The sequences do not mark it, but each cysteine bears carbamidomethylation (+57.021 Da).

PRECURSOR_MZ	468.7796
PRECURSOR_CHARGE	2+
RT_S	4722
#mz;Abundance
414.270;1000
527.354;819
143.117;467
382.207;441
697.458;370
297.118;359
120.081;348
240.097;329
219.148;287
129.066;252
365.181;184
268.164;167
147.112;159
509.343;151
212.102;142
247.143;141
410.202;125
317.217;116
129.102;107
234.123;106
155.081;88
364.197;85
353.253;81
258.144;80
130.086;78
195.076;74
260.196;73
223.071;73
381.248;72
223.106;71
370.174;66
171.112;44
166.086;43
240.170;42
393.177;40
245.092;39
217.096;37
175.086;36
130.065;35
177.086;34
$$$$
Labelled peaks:
y1 +K 147.112
y2 +I 260.196
y3 +G 317.217
y4 +P 414.270
y5 +L 527.354
y7 +GI 697.458
b2 +[Gln->pyro-Glu]-QQ 240.097
b3 +G 297.118
b4 +I 410.202
y1-H2O 129.102
y1-NH3 130.086
b2-NH3 223.071
b4-NH3 393.177
a2 212.102
a4 382.207
int GI-CO 143.117
int PG 155.081
int GI 171.112
int LPG 268.164
int GILP 381.248
Call: [Gln->pyro-Glu]-QQGILPGIK
P(correct): 99%
PTMs: cyclisation to pyroglutamate on the N-terminus
Elemental formula: C43H73N11O12
Calculated mass: 935.5440 Da
Error: +0.7 ppm
Protein: Fructose-bisphosphate aldolase (AXG93_684s1190, A0A176W6T7)
Organism: Marchantia polymorpha
Precursor neutral mass: 935.545 Da

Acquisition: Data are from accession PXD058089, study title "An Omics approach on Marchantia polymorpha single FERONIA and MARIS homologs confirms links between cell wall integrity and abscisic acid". Species: Marchantia polymorpha. The digesting enzyme was trypsin. These are HCD spectra acquired on Q Exactive Plus.